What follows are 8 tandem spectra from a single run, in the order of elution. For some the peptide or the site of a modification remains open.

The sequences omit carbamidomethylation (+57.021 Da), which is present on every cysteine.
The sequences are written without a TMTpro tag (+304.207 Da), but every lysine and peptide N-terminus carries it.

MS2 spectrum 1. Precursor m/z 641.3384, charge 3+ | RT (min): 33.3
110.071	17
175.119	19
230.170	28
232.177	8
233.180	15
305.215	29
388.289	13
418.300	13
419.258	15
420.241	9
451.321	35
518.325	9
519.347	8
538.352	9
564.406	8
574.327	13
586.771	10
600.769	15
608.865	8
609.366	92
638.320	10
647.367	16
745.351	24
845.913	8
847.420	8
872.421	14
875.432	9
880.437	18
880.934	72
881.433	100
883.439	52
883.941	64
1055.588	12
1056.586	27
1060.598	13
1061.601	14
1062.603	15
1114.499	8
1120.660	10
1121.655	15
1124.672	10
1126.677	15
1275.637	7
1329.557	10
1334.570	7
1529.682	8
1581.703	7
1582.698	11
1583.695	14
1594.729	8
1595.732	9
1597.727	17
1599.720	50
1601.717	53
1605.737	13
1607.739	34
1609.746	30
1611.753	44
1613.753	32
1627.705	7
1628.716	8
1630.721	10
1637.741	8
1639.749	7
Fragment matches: 451.321 y1 +K | 538.352 y2 +S | 1275.637 y9 | 638.320 y9++ | 419.258 b1 +N | 518.325 b2 +V | 647.367 b3 +E | 305.215 intact tag
Peptide call: NVESGEEELASK and a sodium ion in place of a proton (+21.982 Da), position not fixed by the fragments 0.40 / something unlisted 0.60

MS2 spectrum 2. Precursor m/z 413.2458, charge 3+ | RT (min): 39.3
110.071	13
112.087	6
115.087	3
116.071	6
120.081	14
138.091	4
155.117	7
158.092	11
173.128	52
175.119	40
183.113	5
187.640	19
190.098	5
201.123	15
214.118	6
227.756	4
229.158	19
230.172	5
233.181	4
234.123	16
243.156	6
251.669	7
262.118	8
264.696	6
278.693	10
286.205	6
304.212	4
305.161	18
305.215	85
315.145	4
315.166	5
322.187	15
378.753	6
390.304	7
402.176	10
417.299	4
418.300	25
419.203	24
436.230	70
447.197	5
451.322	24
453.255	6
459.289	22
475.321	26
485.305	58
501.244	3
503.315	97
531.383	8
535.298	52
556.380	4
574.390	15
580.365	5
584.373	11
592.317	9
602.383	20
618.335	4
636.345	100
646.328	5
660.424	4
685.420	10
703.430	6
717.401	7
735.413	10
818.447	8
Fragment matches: 175.119 y1 +R | 322.187 y2 +F | 436.230 y3 +N | 535.298 y4 +V | 636.345 y5 +T | 735.413 y6 +V | 503.315 b2 +PT | 602.383 b3 +V | 703.430 b4 +T | 158.092 y1-NH3 | 305.161 y2-NH3 | 419.203 y3-NH3 | 618.335 y5-H2O | 717.401 y6-H2O | 818.447 y7-H2O | 485.305 b2-H2O | 584.373 b3-H2O | 685.420 b4-H2O | 475.321 a2 | 574.390 a3 | 173.128 internal TV-CO | 183.113 internal TV-H2O | 201.123 internal TV | 214.118 internal VN | 234.123 internal NF-CO | 262.118 internal NF | 315.166 internal TVN | 112.087 immonium R-NH3 | 120.081 immonium F | 305.215 intact tag
Peptide call: PTVTVNFR 0.99
Theoretical neutral mass: 1236.7151 Da
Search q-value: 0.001

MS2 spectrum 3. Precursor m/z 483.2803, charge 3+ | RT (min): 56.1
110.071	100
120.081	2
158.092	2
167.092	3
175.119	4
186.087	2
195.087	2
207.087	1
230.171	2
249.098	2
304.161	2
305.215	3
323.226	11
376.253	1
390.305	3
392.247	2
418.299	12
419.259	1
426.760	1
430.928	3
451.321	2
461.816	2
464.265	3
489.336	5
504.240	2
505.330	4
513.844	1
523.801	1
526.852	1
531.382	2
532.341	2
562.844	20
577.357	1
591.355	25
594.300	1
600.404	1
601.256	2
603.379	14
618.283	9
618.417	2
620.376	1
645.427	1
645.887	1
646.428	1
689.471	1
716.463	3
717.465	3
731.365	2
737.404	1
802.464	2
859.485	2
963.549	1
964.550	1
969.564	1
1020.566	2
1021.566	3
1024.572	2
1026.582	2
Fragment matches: 175.119 y1 +R | 304.161 y2 +E | 504.240 y4 +AE | 618.283 y5 +N | 731.365 y6 +I | 418.299 b1 +L | 489.336 b2 +A | 603.379 b3 +N | 716.463 b4 +L | 158.092 y1-NH3 | 601.256 y5-NH3 | 390.305 a1 | 305.215 intact tag | 717.465 b4 13C
Peptide call: LANLINAEER with an M+1 precursor 0.99
Theoretical neutral mass: 1445.8163 Da
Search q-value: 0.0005

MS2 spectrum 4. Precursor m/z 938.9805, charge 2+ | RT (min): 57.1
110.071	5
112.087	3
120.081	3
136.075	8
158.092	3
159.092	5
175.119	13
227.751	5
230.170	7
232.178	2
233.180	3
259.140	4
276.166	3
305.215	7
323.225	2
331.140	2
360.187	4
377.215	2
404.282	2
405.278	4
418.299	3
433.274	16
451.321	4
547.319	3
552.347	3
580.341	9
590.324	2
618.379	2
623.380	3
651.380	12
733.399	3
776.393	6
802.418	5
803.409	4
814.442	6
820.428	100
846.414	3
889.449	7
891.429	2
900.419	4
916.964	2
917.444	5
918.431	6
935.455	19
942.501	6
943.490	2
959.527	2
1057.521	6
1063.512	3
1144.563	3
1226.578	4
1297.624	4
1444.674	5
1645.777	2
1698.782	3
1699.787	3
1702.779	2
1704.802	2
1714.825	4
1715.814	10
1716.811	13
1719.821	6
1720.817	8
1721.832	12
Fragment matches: 175.119 y1 +R | 276.166 y2 +T | 377.215 y3 +T | 547.319 y5 +GL | 733.399 y6 +W | 820.428 y7 +S | 935.455 y8 +N(deam) | 1063.512 y9 +Q | 1226.578 y10 +Y | 1297.624 y11 +A | 1444.674 y12 +F | 433.274 b1 +Q | 580.341 b2 +F | 651.380 b3 +A | 814.442 b4 +Y | 942.501 b5 +Q | 1057.521 b6 +N(deam) | 1144.563 b7 +S | 158.092 y1-NH3 | 259.140 y2-NH3 | 360.187 y3-NH3 | 802.418 y7-H2O | 803.409 y7-NH3 | 917.444 y8-H2O | 918.431 y8-NH3 | 405.278 a1 | 552.347 a2 | 623.380 a3 | 331.140 internal SWG | 112.087 immonium R-NH3 | 120.081 immonium F | 136.075 immonium Y | 159.092 immonium W | 305.215 intact tag
Peptide call: QFAYQN(deam)SWGLTTR 0.99
Theoretical neutral mass: 1875.9440 Da
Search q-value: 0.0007

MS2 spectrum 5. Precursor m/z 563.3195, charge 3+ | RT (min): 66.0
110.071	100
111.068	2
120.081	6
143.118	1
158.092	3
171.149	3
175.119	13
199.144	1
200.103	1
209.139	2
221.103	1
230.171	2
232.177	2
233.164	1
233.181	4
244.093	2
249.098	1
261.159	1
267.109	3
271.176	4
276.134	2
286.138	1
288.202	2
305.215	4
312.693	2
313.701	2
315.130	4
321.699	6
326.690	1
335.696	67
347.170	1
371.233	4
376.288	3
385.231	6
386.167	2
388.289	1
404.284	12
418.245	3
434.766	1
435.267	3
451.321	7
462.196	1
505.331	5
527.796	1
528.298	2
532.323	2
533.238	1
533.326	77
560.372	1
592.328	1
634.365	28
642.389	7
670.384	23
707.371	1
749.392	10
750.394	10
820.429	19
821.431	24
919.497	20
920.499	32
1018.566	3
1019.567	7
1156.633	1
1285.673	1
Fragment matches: 175.119 y1 +R | 288.202 y2 +L | 435.267 y3 +F | 634.365 y6 +AGA | 749.392 y7 +D | 820.429 y8 +A | 919.497 y9 +V | 1018.566 y10 +V | 404.284 b1 +V | 533.326 b2 +E | 670.384 b3 +H | 335.696 b3++ | 385.231 b4++ +V | 434.766 b5++ +V | 527.796 b7++ +AD | 158.092 y1-NH3 | 271.176 y2-NH3 | 418.245 y3-NH3 | 326.690 b3-H2O++ | 376.288 a1 | 505.331 a2 | 642.389 a3 | 171.149 internal VV-CO | 199.144 internal VV | 200.103 internal AGA | 233.164 internal FL-CO | 244.093 internal DAG | 249.098 internal EH-H2O | 261.159 internal FL | 267.109 internal EH | 276.134 internal GAF | 286.138 internal VAD | 315.130 internal ADAG | 347.170 internal AGAF | 110.071 immonium H | 120.081 immonium F | 305.215 intact tag
Peptide call: VEHVVADAGAFLR 0.99
Theoretical neutral mass: 1686.9378 Da
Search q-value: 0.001

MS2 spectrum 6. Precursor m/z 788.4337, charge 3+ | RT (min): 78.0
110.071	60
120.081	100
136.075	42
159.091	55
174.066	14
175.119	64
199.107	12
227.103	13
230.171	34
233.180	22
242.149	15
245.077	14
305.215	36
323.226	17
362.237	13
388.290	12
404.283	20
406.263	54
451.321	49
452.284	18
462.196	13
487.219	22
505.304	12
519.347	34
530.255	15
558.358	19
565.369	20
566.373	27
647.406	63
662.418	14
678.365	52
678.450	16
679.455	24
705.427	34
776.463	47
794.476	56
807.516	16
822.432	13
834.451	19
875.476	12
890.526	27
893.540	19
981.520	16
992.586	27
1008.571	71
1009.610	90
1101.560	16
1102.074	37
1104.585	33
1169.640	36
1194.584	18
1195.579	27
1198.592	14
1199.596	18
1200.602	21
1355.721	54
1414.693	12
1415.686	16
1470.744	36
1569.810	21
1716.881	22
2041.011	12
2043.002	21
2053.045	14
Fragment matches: 1009.610 y7 | 505.304 y7++ | 1169.640 y8 +C | 1355.721 y9 +W | 678.365 y9++ | 1470.744 y10 +D | 1569.810 y11 +V | 1716.881 y12 +F | 406.263 b1 +T | 519.347 b2 +I | 647.406 b3 +Q | 794.476 b4 +F | 893.540 b5 +V | 1008.571 b6 +D | 992.586 y7-NH3 | 776.463 b4-H2O | 199.107 internal PT | 242.149 internal IQ | 120.081 immonium F | 159.091 immonium W | 305.215 intact tag
Peptide call: TIQFVDWCPTGFKVG 0.90
Theoretical neutral mass: 2362.2641 Da
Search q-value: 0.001

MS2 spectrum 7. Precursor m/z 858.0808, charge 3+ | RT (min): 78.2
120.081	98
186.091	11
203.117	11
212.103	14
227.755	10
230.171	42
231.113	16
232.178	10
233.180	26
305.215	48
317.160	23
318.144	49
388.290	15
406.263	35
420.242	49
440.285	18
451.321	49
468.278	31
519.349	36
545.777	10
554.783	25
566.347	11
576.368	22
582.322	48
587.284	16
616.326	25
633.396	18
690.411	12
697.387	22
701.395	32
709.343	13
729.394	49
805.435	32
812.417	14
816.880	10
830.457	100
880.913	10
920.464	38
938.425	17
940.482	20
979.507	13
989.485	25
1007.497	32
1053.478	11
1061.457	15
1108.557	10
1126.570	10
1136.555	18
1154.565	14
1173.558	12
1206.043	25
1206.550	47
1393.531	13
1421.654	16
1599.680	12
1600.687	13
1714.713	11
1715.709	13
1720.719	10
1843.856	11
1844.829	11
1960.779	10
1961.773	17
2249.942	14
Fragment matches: 451.321 y1 +K | 566.347 y2 +D | 697.387 y3 +M | 812.417 y4 +D | 1421.654 y9 | 816.880 y11++ +PN | 1843.856 y13 +PN | 468.278 b1 +Y | 582.322 b2 +N | 729.394 b3 +F | 940.482 b5 +PN | 440.285 a1 | 701.395 a3 | 120.081 immonium F | 305.215 intact tag
Peptide call: YNFPNPNPFVEDDMDK with a sodium ion in place of a proton (+21.982 Da) (unlocalised) 0.90

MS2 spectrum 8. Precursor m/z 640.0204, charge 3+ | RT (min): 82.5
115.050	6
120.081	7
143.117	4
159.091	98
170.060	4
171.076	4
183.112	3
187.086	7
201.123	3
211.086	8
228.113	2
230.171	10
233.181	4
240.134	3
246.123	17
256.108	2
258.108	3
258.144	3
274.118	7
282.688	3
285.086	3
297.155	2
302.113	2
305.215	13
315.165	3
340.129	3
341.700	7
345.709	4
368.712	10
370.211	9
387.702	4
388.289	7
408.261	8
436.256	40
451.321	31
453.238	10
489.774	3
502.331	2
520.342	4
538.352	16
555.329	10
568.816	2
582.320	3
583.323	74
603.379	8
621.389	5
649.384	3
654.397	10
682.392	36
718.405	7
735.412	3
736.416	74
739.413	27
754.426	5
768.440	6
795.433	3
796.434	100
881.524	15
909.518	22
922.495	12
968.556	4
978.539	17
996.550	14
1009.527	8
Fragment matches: 451.321 y1 +K | 538.352 y2 +S | 621.389 y3 +T(-h2o) | 736.416 y4 +D | 368.712 y4++ | 922.495 y5 +W | 1009.527 y6 +S | 436.256 b1 +M | 583.323 b2 +F | 682.392 b3 +V | 739.413 b4 +G | 796.434 b5 +G | 909.518 b6 +L | 996.550 b7 +S | 520.342 y2-H2O | 603.379 y3-H2O | 718.405 y4-H2O | 453.238 y5-NH3++ | 978.539 b7-H2O | 408.261 a1 | 555.329 a2 | 654.397 a3 | 768.440 a5 | 881.524 a6 | 968.556 a7 | 115.050 internal GG | 171.076 internal T(-h2o)S | 183.112 internal LS-H2O | 201.123 internal LS | 240.134 internal GLS-H2O | 246.123 internal SW-CO | 256.108 internal SW-H2O | 258.144 internal GLS | 274.118 internal SW | 302.113 internal WD | 315.165 internal GGLS | 120.081 immonium F | 159.091 immonium W | 305.215 intact tag
Peptide call: MFVGGLSWDT(-h2o)SK 0.75 / MFVGGLSWDTS(-h2o)K 0.15
The fragments leave the site open.

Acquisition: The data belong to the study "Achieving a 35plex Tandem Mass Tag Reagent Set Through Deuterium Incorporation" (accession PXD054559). Sample organism: Homo sapiens. Proteolysis: trypsin. The technique used to fragment the peptides was HCD.